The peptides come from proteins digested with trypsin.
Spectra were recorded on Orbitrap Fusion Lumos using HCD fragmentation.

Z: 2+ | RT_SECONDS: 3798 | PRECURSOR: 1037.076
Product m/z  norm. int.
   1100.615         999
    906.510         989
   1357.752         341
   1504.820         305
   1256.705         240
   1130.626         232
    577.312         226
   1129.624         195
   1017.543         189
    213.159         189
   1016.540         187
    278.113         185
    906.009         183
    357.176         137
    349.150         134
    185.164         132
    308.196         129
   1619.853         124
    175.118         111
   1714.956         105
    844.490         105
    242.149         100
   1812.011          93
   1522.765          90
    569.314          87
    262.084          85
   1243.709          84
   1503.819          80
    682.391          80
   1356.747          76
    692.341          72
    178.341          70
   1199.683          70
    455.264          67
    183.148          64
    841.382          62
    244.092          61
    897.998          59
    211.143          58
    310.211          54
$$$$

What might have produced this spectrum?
{"VILQDFTGVPVIVDLAAM(ox)R": "85%", "VILQDFTGVPVLVDLASMR": "5%"}
The evidence is split between these peptides.

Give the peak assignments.
175.118: y1
577.312: y5
692.341: y6
1100.615: y10
1199.683: y11
1256.705: y12
1357.752: y13
1504.820: y14
1619.853: y15
213.159: b2
185.164: a2
242.149: int. LQ
244.092: int. QD
310.211: int. PVI
357.176: int. LQD

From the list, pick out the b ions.
b2.

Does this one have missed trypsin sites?
No missed cleavages.